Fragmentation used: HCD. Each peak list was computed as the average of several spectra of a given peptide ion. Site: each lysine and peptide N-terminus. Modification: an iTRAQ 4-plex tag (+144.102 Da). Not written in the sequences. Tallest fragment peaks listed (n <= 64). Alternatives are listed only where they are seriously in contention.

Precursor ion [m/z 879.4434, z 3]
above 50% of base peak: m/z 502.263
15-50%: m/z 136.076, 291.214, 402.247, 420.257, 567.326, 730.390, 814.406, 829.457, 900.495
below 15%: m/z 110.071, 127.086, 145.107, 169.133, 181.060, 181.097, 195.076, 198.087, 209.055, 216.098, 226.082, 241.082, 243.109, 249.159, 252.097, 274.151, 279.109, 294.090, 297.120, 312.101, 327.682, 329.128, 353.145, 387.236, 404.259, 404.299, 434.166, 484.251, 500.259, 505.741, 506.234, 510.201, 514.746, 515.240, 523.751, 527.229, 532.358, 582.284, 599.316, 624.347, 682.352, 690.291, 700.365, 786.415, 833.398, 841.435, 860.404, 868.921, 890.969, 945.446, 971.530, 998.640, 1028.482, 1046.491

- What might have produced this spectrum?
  {"ELDPTNMTYITNQAAVYFEK": "99%"}

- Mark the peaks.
  y1 (291.214); y2 (420.257); y3 (567.326); y4 (730.390); y5 (829.457); y6 (900.495); y7 (971.530); b1 (274.151); b2 (387.236); b3 (502.263); b4 (599.316); b5 (700.365); b6 (814.406); b7 (945.446); b8 (1046.491); y2-H2O (402.247); b3-H2O (484.251); b5-H2O (682.352); b8-H2O (1028.482); a6 (786.415); int(TN-H2O) (198.087); int(TN) (216.098); int(NQ) (243.109); int(NMTY) (510.201); imm Y (136.076); whole tag (145.107)

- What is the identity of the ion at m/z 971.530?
  That peak, m/z 971.530, is y7: the last 7 residues (AAVYFEK), charge 1+.

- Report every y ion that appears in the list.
  y1, y2, y3, y4, y5, y6 and y7.

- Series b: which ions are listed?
  b1, b2, b3, b4, b5, b6, b7 and b8.